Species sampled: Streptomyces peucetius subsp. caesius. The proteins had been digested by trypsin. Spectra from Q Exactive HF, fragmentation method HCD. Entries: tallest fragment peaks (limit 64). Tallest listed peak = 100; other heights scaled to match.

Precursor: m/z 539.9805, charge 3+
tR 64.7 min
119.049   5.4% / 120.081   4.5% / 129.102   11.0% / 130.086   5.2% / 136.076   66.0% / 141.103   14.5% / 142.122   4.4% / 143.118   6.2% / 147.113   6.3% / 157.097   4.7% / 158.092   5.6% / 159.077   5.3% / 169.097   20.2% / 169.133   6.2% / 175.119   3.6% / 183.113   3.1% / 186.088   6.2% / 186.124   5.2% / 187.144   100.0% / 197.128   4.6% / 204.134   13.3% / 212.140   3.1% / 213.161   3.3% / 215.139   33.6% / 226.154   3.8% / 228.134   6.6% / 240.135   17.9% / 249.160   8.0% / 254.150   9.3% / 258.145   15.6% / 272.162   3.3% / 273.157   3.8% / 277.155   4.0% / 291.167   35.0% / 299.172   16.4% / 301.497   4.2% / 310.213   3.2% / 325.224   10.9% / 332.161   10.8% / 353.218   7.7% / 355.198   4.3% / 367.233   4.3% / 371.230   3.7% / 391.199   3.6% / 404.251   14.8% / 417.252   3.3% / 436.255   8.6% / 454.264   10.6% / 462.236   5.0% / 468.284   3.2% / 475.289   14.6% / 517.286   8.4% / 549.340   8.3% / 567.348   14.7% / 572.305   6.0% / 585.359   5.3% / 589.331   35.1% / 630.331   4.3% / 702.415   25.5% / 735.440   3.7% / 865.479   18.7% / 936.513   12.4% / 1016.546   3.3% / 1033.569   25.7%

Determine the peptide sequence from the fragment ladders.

Precursor m/z 539.9805, charge 3+, neutral mass 1616.920 Da.

y ions: C-terminus first, starting mass water plus a proton (19.018):
y1 147.113: +128.095 = K
y2 204.134: +57.021 = G
y3 291.167: +87.033 = S
y4 404.251: +113.084 = L/I
y5 475.289: +71.038 = A
y6 589.331: +114.042 = N
y7 702.415: +113.084 = L/I
y8 865.479: +163.064 = Y
y9 936.513: +71.034 = A
y10 1033.569: +97.056 = P
From the last y ion to the whole peptide (MH+): 584.36 = a gap of unknown composition

For the b series, read from the N-terminus and start from a proton (1.007):
b2 215.139: +214.132 = possibly L/I + T (order not shown)
b? 371.230: +156.091 = possibly R, or G + V (order not shown)
b? 585.359: +214.129 = possibly L/I + T (order not shown)

These singly charged ions give only part of the sequence: <214.132><156.091><214.129>PAYLNALSGK. L is written for L/I.

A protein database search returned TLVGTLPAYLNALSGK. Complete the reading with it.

214.132 Da is TL, whose residues add up to 214.132.
156.091 Da is VG, whose residues add up to 156.090.
214.129 Da is TL, whose residues add up to 214.132.
The peptide's calculated mass is 1616.914 Da.

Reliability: 0.98
Interpreted peaks: 147.113 [y1] | 204.134 [y2] | 291.167 [y3] | 404.251 [y4] | 475.289 [y5] | 589.331 [y6] | 702.415 [y7] | 865.479 [y8] | 936.513 [y9] | 1033.569 [y10] | 517.286 [y10++] | 215.139 [b2] | 371.230 [b4] | 585.359 [b6] | 129.102 [y1-H2O] | 130.086 [y1-NH3] | 186.124 [y2-H2O] | 273.157 [y3-H2O] | 572.305 [y6-NH3] | 1016.546 [y10-NH3] | 197.128 [b2-H2O] | 353.218 [b4-H2O] | 454.264 [b5-H2O] | 567.348 [b6-H2O] | 735.440 [b8-H2O] | 187.144 [a2] | 141.103 [int(PA-CO)] | 157.097 [int(VG)] | 158.092 [int(NA-CO)] | 159.077 [int(GT)] | 169.097 [int(PA)] | 186.088 [int(NA)] | 213.161 [int(LV)] | 228.134 [int(LN)] | 240.135 [int(VGT-H2O)] | 249.160 [int(YL-CO)] | 254.150 [int(GTL-H2O)] | 258.145 [int(VGT)] | 272.162 [int(GTL)] | 277.155 [int(YL)] | 299.172 [int(LNA)] | 332.161 [int(PAY)] | 391.199 [int(YLN)] | 462.236 [int(AYLN)] | 136.076 [imm. Y]